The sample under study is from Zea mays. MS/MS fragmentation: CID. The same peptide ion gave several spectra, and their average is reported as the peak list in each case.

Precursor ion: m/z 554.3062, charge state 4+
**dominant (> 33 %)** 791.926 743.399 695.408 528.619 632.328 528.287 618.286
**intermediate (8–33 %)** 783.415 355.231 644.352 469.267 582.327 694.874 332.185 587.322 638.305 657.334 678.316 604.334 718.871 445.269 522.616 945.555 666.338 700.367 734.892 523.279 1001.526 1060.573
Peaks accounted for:
332.185,y3
355.231,b3
445.269,y4
469.267,b4
523.279,internal PPTNI
528.287,y14³⁺
528.619,y14³⁺+i
582.327,y5
587.322,y10²⁺
604.334,a5
632.328,b5
638.305,internal PPTNID
644.352,y11²⁺
678.316,internal PTNIDH
694.874,y12²⁺
695.408,y6
734.892,y13-NH3²⁺
743.399,y13²⁺
783.415,y14-NH3²⁺
791.926,y14²⁺
945.555,y8
1060.573,y9
Best hit: LLQNYPPTNIDHILHIANK
P(correct): 0.99
Alternatives: nothing close
Monoisotopic mass: 2213.1957 Da | Explained intensity: 83% | Residues whose order the peaks leave open: L1-Q3, H12-I13, A17-K19